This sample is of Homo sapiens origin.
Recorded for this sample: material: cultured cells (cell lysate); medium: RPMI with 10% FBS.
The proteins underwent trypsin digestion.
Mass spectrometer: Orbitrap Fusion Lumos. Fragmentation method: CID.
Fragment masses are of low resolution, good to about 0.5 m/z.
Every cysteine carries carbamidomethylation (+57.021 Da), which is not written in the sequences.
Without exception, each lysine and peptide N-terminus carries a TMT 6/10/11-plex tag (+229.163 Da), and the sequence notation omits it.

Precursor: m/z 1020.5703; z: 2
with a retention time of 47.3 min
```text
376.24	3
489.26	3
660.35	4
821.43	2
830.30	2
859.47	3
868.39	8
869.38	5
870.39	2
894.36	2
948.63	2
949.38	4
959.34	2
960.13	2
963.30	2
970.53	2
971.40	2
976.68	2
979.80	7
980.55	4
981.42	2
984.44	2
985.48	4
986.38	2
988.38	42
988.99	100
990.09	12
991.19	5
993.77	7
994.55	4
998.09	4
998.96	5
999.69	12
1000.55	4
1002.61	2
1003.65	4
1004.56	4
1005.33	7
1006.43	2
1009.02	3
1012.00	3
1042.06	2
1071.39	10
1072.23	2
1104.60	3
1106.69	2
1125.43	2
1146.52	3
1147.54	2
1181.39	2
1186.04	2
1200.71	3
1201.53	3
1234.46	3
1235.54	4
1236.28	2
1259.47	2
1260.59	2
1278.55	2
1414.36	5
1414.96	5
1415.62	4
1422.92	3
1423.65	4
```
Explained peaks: y1 376.24; y2 489.26; y5 859.47; b6 894.36; b11 1422.92
Interpretation: TSSM(ox)EISSILQELK - probable
Modified residues: oxidation on M4 | Molecular formula: C82[13C]8H156N18[15N]2O30S | Error: +1.7 ppm | Matched intensity: 4% | Backbone bonds with an ion: 5 of 13 | Precursor neutral mass: 2039.126 Da